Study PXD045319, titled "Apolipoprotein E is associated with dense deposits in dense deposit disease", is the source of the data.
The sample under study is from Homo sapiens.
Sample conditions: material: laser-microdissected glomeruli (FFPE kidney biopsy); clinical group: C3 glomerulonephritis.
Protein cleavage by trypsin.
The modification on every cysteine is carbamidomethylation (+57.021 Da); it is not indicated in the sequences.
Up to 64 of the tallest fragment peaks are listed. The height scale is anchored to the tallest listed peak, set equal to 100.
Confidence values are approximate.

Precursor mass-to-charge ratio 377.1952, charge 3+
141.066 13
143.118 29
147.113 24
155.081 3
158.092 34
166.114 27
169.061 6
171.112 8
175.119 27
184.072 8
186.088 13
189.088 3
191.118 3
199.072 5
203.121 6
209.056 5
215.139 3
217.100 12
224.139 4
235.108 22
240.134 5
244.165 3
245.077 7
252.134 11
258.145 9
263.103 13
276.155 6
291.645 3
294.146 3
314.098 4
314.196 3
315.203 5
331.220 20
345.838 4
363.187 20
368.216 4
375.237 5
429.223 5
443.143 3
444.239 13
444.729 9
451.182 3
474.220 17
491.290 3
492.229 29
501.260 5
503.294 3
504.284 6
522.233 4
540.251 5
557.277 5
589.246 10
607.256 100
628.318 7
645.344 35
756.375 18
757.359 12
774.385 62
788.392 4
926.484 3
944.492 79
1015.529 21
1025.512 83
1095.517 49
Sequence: NAGIEAQDRR
Confidence: secure
Molecular formula: C44H76N18O17 | Calculated mass: 1128.5636 Da | Explained intensity: 44% | Bonds covered: 7 of 9 | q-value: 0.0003 | Protein match: Isoform 2 of Synaptopodin (SYNPO, Q8N3V7-2)
Marked peaks:
* 143.12 = internal-GI-CO
* 158.09 = a2
* 166.11 = y2^2+
* 169.06 = b2-NH3
* 171.11 = internal-GI
* 175.12 = y1
* 186.09 = b2
* 314.20 = y2-NH3
* 331.22 = y2
* 429.22 = y3-NH3
* 444.24 = y7^2+
* 557.28 = y4-NH3
* 628.32 = y5-NH3
* 645.34 = y5
* 756.38 = y6-H2O
* 757.36 = y6-NH3
* 774.39 = y6
* 926.48 = y8-H2O
* 944.49 = y8
* 1015.53 = y9